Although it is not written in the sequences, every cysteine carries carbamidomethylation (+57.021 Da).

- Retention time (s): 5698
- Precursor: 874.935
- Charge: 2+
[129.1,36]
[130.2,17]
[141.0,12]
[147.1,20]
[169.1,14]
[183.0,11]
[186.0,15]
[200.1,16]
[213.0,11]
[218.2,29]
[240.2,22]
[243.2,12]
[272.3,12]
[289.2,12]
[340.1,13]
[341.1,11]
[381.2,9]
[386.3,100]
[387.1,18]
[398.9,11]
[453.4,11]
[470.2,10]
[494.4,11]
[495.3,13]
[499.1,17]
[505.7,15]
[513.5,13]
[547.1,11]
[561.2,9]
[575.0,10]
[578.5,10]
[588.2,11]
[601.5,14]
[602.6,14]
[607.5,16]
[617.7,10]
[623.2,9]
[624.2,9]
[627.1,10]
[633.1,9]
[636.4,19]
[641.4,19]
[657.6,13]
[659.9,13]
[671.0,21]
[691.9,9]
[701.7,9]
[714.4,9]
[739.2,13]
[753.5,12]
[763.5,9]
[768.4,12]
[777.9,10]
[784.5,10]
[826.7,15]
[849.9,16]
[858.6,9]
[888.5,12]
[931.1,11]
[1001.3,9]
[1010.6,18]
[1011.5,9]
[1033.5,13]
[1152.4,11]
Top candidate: KNDS[+79.9663]DVPELATIPAAK
Confidence: very strong, 99%
Other contenders: none close
Elemental formula: C72H122N19O29P
Theoretical neutral mass: 1747.8393 Da
Backbone bonds with an ion: 7 of 15
Source protein: Homocitrate synthase, cytosolic isozyme (LYS20, P48570)
Fragment matches:
- 147.1: y1
- 218.2: y2
- 289.2: y3
- 386.3: y4
- 784.5: y8
- 1010.6: y10
- 505.7: y10^2
- 243.2: b2
- 739.2: b6
- 129.1: y1-H2O
- 200.1: y2-H2O
- 340.1: b3-H2O
- 623.2: b5-NH3
- 641.4: b6-H3PO4
- 387.1: y4 isotope
- 1011.5: y10 isotope

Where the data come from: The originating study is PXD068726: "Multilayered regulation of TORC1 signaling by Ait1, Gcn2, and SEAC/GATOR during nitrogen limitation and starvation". This one is from Saccharomyces cerevisiae. Digestion of the proteins employed trypsin. Acquisition was done on Orbitrap Fusion Lumos. Fragment masses are of low resolution, good to about 0.5 m/z.